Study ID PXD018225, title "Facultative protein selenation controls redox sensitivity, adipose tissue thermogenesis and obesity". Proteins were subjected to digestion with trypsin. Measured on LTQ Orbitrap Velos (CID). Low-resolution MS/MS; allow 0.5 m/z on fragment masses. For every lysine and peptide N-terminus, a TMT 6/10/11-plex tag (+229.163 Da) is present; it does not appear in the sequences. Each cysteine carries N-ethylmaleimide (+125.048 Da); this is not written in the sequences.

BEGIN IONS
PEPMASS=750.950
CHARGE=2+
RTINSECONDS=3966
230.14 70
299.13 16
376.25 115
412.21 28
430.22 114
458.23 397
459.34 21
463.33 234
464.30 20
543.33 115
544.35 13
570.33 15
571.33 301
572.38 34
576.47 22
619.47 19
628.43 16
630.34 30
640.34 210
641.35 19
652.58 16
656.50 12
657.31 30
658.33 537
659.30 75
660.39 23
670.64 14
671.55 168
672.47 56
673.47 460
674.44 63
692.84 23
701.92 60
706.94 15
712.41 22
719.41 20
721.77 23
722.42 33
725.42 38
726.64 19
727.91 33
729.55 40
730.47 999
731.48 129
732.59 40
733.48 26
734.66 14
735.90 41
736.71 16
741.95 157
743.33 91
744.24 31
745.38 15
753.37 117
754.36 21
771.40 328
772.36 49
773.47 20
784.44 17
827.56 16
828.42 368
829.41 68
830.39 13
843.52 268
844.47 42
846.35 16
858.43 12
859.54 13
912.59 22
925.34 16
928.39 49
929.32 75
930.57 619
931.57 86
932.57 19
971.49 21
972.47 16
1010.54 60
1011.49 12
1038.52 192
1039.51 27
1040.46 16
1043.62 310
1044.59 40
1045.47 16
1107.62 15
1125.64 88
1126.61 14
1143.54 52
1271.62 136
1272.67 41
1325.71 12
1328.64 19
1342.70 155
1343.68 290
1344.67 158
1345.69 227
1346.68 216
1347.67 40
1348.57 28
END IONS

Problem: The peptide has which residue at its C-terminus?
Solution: Lysine (K)

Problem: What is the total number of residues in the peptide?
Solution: It has 9 residues.

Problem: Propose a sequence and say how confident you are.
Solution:
  CISIGPISK (very high)

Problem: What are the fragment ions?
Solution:
- y1, 376.25
- a1, 430.22
- b1, 458.23
- b1 iso1, 459.34
- y2, 463.33
- y2 iso1, 464.30
- a2, 543.33
- b2, 571.33
- b2 iso1, 572.38
- y3, 576.47
- a3, 630.34
- b3-H2O, 640.34
- b3-H2O iso1, 641.35
- b3, 658.33
- b3 iso1, 659.30
- y4, 673.47
- y4 iso1, 674.44
- y5-H2O, 712.41
- y5, 730.47
- y5 iso1, 731.48
- p-H2O^2, 741.95
- b4-H2O, 753.37
- b4-H2O iso1, 754.36
- b4, 771.40
- b4 iso1, 772.36
- b5, 828.42
- b5 iso1, 829.41
- y6, 843.52
- y6 iso1, 844.47
- y7-H2O, 912.59
- y7, 930.57
- y7 iso1, 931.57
- a7, 1010.54
- b7, 1038.52
- b7 iso1, 1039.51
- y8, 1043.62
- y8 iso1, 1044.59
- b8, 1125.64
- b8 iso1, 1126.61